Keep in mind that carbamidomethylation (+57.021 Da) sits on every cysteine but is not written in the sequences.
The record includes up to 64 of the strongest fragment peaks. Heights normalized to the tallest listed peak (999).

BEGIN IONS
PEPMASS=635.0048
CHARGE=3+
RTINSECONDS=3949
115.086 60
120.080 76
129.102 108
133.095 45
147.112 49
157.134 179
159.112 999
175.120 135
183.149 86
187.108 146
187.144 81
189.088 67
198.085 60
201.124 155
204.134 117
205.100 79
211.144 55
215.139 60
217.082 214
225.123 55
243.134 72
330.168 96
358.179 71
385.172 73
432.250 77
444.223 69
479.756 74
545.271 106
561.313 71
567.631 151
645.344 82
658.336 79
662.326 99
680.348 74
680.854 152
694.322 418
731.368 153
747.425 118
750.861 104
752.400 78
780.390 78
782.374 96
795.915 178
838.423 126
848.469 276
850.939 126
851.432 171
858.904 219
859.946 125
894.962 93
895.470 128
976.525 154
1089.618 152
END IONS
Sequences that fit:
1. ALQDEEKLQTSVCLIR, very high
PTMs: only the fixed ones
Elemental formula: C80H139N23O28S
Error: +2.4 ppm
Observed mass: 1901.993 Da
Annotation: y7 = 848.469; a2 = 157.134; y13^2+ = 795.915; y14-17^2+ = 851.432; y8 = 976.525; y9 = 1089.618; y1 = 175.120; y14-18^2+ = 850.939; y14^2+ = 859.946; y6 = 747.425; y8-18^2+ = 479.756; y4 = 561.313

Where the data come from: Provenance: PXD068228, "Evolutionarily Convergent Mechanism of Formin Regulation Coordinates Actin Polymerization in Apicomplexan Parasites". This one is from Toxoplasma gondii ME49. The sample: strain: ME49; extract: in-gel tryptic digest. The protease used was trypsin. Measured on Orbitrap Eclipse.